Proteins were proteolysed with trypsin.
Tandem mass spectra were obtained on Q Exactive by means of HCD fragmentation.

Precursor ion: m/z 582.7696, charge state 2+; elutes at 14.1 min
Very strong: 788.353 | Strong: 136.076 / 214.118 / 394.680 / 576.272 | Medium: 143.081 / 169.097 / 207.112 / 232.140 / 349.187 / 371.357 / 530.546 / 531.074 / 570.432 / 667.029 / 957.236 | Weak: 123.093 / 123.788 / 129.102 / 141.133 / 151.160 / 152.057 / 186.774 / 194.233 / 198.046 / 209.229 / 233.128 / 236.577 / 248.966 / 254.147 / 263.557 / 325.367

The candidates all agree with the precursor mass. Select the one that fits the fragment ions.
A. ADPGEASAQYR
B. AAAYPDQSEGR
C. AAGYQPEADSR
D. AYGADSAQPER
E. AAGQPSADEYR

Answer: B
Matched b and y ions per candidate: 0 for A, 6 for B, 2 for C, 0 for D and 1 for E.

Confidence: secure
Fragment annotation: 136.076 -> imm(Y) | 143.081 -> b2 | 214.118 -> b3 | 232.140 -> y2 | 394.680 -> y7 2+ | 576.272 -> y5 | 788.353 -> y7